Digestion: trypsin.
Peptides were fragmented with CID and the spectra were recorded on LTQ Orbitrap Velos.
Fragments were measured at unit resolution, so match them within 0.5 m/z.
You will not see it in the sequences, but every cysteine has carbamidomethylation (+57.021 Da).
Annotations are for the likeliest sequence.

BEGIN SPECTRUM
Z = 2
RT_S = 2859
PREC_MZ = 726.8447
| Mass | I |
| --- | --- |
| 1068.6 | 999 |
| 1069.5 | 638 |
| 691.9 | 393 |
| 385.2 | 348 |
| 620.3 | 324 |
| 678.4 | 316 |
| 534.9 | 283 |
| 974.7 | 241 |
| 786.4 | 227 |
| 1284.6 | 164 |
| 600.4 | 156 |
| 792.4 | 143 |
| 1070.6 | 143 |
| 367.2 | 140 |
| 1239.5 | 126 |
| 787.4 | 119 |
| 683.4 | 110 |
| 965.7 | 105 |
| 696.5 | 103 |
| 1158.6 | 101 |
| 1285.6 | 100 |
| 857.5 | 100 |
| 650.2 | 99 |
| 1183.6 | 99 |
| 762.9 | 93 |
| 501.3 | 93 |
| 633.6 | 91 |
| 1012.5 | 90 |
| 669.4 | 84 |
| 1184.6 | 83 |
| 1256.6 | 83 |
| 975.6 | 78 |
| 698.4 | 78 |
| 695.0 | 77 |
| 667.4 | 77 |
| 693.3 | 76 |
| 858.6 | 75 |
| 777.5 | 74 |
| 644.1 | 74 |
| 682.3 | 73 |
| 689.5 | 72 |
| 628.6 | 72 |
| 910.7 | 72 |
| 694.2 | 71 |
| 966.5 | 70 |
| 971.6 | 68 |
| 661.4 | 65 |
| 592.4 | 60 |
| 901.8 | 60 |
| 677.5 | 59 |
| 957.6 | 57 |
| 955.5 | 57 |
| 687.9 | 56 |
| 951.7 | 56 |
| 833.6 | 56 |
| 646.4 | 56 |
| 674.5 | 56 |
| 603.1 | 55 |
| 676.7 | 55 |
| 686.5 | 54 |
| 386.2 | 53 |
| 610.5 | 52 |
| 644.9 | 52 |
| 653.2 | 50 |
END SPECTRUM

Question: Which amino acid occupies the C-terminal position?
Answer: Arginine, symbol R.

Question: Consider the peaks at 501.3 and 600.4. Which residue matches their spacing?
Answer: The spacing of 99.1 matches valine (V), whose residue mass is 99.1.

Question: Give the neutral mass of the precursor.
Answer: Result 1451.675 Da; calc: (m/z − 1.00728) × 2.

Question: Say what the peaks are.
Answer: 501.3 (y(3)), 600.4 (y(4)), 786.4 (y(6)), 857.5 (y(7)), 971.6 (y(8)), 1068.6 (y(9)), 534.9 (y(9)^2), 1183.6 (y(10)), 592.4 (y(10)^2), 1284.6 (y(11)), 678.4 (y(12)^2), 385.2 (b(4)), 667.4 (b(7)), 669.4 (y(12)-H2O^2), 367.2 (b(4)-H2O), 386.2 (b(4) M+1), 787.4 (y(6) M+1), 1069.5 (y(9) M+1), 1184.6 (y(10) M+1), 1285.6 (y(11) M+1)

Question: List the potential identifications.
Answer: PATDPNAGEVYYR - 0.99

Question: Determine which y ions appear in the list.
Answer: y3, y4, y6, y7, y8, y9, y10, y11 and y12.